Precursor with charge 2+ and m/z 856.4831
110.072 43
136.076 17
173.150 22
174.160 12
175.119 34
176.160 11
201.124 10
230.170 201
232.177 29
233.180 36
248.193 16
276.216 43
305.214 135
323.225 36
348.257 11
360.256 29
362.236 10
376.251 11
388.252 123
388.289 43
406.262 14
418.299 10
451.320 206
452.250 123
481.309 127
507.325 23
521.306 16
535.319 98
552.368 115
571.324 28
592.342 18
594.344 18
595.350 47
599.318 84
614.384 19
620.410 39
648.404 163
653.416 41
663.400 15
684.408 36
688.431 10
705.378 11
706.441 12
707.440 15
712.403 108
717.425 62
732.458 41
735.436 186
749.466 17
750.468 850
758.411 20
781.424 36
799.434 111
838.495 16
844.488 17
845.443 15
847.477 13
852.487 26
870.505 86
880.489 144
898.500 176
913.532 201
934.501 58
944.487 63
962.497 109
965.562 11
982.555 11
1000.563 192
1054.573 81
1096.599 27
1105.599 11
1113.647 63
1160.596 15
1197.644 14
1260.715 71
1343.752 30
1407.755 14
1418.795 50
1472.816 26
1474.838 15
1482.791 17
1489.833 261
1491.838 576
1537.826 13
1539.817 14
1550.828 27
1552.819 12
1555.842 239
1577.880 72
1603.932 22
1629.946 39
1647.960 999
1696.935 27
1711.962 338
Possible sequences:
- [+304.2071]-M[+15.9949]FLSYPTTK[+304.2071] (99%)
PTMs: a TMTpro tag on the N-terminus, oxidation on M1 and a TMTpro tag on K9
Error: +0.3 ppm
Cleavages seen: 8 of 8
Source protein: Hemoglobin subunit alpha-A-like (LOC103065867, A0A9F2MWP2)
Residues: 33-41
Order not shown by the fragments: none
Fragment ions: 136.076 -> imm(Y); 305.214 -> cleaved tag; 451.320 -> y1; 452.250 -> b1; 535.319 -> b2-CH4SO; 552.368 -> y2; 571.324 -> a2; 599.318 -> b2; 648.404 -> b3-CH4SO; 653.416 -> y3; 684.408 -> a3; 712.403 -> b3; 732.458 -> y4-H2O; 735.436 -> b4-CH4SO; 750.468 -> y4; 781.424 -> b4-H2O; 799.434 -> b4; 847.477 -> p-H2O²⁺; 898.500 -> b5-CH4SO; 913.532 -> y5; 934.501 -> a5; 944.487 -> b5-H2O; 962.497 -> b5; 982.555 -> y6-H2O; 1000.563 -> y6; 1096.599 -> b7-CH4SO; 1113.647 -> y7; 1160.596 -> b7; 1197.644 -> b8-CH4SO; 1260.715 -> y8; 1711.962 -> p

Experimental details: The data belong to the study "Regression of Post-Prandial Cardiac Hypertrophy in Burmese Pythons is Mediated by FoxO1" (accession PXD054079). In terms of species, the sample is from Python bivittatus. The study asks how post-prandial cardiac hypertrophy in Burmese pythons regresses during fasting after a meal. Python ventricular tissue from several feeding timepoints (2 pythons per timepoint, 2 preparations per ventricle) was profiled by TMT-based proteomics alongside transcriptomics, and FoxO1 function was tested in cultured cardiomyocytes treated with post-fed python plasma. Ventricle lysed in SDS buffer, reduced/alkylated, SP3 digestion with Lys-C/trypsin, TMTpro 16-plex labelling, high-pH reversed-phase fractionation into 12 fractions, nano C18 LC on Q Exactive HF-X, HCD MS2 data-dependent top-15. The protease used was trypsin. Instrument | Q Exactive HF-X. Where isotope peaks gave a fragment's charge, it was converted to its singly charged m/z.